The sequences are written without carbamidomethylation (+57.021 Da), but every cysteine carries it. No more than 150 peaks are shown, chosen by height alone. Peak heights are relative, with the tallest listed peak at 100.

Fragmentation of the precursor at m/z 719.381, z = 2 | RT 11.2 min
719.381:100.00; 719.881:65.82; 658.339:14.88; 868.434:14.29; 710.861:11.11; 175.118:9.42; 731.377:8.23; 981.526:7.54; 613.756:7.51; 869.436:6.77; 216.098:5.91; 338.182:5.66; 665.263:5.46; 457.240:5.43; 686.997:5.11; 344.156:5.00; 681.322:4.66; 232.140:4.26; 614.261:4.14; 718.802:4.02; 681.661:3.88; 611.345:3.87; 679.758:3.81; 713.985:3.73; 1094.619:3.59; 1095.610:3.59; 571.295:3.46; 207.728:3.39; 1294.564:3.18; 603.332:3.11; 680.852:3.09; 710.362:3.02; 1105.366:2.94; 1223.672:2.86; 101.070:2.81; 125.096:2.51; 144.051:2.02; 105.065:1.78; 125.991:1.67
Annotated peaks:
101.070: imm. Q
175.118: y(1)
216.098: b(2)
232.140: y(2)
344.156: b(3)
457.240: b(4)
710.861: p-17^2+
719.381: p^2+
719.881: p^2+ isotope
731.377: y(6)
868.434: y(7)
869.436: y(7) isotope
981.526: y(8)
Potential peptides:
- SQQLLHNKQEGR, probability 0.99
Theoretical neutral mass: 1436.7484 Da
Share of listed intensity explained: 70%
Backbone bonds with an ion: 7 of 11
Organism: Homo sapiens
Cleavage: one end was not made by the enzyme

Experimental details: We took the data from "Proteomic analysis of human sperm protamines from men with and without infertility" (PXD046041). The sample under study is from Homo sapiens. Sample conditions: material: sperm; extract: acid-extracted protamines, gel bands of protamine 1 and 2. The peptides result from digestion with trypsin. Recorded on Orbitrap Fusion Lumos.